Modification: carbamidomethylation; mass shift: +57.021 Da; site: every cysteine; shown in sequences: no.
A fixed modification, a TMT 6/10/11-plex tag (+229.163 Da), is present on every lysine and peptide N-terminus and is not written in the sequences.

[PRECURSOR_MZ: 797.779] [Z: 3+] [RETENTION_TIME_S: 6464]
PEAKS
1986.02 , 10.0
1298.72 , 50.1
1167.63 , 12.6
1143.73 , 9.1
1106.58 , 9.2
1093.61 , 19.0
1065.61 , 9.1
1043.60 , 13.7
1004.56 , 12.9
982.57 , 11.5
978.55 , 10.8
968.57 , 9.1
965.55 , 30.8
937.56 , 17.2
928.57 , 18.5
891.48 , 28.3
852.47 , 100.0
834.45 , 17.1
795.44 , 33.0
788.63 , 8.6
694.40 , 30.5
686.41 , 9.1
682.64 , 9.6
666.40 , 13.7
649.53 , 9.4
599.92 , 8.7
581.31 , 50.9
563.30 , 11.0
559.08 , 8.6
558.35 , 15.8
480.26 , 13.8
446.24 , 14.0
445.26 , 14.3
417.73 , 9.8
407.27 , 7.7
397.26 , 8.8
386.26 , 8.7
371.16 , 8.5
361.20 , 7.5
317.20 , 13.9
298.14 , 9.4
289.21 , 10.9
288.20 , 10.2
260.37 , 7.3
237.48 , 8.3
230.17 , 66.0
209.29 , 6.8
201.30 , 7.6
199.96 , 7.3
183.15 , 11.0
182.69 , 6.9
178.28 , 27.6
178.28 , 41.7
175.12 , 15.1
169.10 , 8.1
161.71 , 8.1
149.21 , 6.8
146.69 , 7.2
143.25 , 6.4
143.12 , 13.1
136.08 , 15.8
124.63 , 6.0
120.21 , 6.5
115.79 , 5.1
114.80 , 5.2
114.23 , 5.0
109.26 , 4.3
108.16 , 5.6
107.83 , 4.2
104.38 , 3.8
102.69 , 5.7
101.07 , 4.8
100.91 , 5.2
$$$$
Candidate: SYTITGLQPGTDYKIYL (0.99)
Mods: only the fixed ones | Elemental formula: C106[13C]8H177N21[15N]2O32 | Theoretical neutral mass: 2390.3139 Da | Matched intensity: 54% | Cleavages seen: 10 of 16 | Neutral mass: 2390.315 Da | Specificity: one end was not made by the enzyme
Peak identities: 101.07 [imm Q] | 136.08 [imm Y] | 230.17 [tag ion] | 289.21 [a1] | 317.20 [b1] | 371.16 [internal PGTD] | 480.26 [b2] | 563.30 [b3-H2O] | 581.31 [b3] | 666.40 [a4] | 694.40 [b4] | 795.44 [b5] | 834.45 [b6-H2O] | 852.47 [b6] | 891.48 [internal PGTDYK] | 928.57 [y5] | 937.56 [a7] | 965.55 [b7] | 1043.60 [y6] | 1065.61 [a8] | 1093.61 [b8] | 1298.72 [y9]

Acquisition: Species listed for the study: Canis lupus familiaris and Angiostrongylus vasorum. The sample: material: plasma (citrate); health: healthy; tmt channels: Angiostrongylus vasorum ESP-treated and PBS control, 5 dogs each; extract: post-polymer N-terminal peptides (TAILS). The protease used was trypsin. Spectra were recorded on Orbitrap Fusion Lumos using HCD fragmentation.